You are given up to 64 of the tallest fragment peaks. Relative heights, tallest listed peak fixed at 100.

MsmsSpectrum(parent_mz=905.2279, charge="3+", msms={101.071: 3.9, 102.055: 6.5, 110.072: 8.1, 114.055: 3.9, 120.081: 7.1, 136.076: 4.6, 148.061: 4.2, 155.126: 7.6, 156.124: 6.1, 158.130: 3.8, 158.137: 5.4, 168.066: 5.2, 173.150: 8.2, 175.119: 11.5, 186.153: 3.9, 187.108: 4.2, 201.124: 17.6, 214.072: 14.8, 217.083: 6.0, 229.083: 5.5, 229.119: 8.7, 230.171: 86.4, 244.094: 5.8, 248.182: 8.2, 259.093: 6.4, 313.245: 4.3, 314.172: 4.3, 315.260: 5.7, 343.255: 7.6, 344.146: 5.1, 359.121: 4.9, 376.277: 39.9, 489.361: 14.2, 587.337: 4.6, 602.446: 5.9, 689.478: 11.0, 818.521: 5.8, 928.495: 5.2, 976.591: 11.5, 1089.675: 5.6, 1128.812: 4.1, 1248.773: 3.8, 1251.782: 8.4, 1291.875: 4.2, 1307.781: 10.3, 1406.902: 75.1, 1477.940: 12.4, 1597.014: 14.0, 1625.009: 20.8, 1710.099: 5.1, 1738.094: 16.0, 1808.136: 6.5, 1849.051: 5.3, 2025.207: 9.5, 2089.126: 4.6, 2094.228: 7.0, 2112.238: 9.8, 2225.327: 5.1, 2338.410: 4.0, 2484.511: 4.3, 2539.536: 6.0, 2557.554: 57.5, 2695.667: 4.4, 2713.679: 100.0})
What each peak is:
- y1, 376.28
- y2, 489.36
- y3, 602.45
- y4, 689.48
- y5, 818.52
- y7, 976.59
- y8, 1089.68
- y10, 1307.78
- b1, 343.26
- b4, 1128.81
- b5, 1291.88
- b6, 1406.90
- b7, 1477.94
- b8, 1625.01
- b9, 1738.09
- b12, 2025.21
- b13, 2112.24
- b14, 2225.33
- b15, 2338.41
- b13-H2O, 2094.23
- a1, 315.26
- a8, 1597.01
- a9, 1710.10
- prec, 2713.68
- immonium E, 102.06
- immonium F, 120.08
- immonium Y, 136.08
- tag ion, 230.17
Peptide call: [+229.1629]-LAK[+229.1629]K[+229.1629]YDAFLASESLIK[+229.1629]
Estimated probability: 99%
Chemical formula: C116[13C]16H217N23[15N]4O32; Calculated mass: 2712.6601 Da; Error: +0.6 ppm; Explained intensity: 65%; Bonds covered: 12 of 15; Protein: Large ribosomal subunit protein uL1 (RPL10A, P62906); Taxon: Homo sapiens; Residues whose order the peaks leave open: A2-K4, A10-S11

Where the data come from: Organism(s): Homo sapiens. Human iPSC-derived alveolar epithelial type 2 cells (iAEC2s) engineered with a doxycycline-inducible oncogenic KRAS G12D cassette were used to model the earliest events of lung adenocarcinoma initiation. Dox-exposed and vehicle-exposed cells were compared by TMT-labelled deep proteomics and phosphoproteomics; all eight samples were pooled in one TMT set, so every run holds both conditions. Conditions of this sample: strain: iPSC line with NKX2-1 GFP and SFTPC tdTomato reporters; material: iPSC-derived alveolar epithelial type 2 cells; genotype: doxycycline-inducible KRAS G12D in AAVS1; extract: whole proteome; tmt mix: doxycycline vs vehicle. Digestion protease: trypsin. Note that the instrument was Q Exactive HF-X. Fragment peaks have been charge-reduced to 1+ wherever their charge could be determined.